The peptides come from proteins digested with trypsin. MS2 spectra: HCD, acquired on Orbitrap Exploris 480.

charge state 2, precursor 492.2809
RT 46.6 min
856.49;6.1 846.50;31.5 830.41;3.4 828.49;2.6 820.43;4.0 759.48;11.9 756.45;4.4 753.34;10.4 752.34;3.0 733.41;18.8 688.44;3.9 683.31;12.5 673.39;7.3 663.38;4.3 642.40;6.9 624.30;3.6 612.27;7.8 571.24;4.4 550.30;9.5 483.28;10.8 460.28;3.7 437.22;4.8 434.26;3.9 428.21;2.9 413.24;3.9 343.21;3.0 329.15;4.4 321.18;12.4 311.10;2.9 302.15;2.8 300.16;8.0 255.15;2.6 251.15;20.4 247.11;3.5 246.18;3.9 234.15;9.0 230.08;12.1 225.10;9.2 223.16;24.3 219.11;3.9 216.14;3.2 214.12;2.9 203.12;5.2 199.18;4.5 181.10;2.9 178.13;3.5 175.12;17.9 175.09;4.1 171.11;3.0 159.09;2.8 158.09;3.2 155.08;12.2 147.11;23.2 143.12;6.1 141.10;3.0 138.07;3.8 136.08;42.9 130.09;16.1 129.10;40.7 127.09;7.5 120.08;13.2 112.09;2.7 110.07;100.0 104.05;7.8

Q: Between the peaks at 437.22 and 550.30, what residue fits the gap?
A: It works out to 113.08, which fits leucine or isoleucine (L/I) (residue mass 113.08).

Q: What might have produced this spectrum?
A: HLGELLSSK
Probability correct: 0.99

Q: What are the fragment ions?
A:
110.07 → imm H
129.10 → y1-H2O
846.50 → y8
223.16 → a2
147.11 → y1
251.15 → b2
733.41 → y7
130.09 → y1-NH3
321.18 → y3
483.28 → prec-H2O++
550.30 → b5
234.15 → y2
300.16 → internal-LGE
143.12 → internal-LG-CO
437.22 → b4
663.38 → b6
434.26 → y4
413.24 → internal-LGEL
216.14 → y2-H2O
171.11 → internal-LG
828.49 → y8-H2O

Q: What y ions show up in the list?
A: y1, y2, y3, y4, y7 and y8.

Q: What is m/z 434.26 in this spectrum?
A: Identity of m/z 434.26: y4 - the last 4 residues (LSSK), charge 1+.

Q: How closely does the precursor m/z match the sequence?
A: By calculation the m/z is 492.2796, which means an error of +2.5 ppm.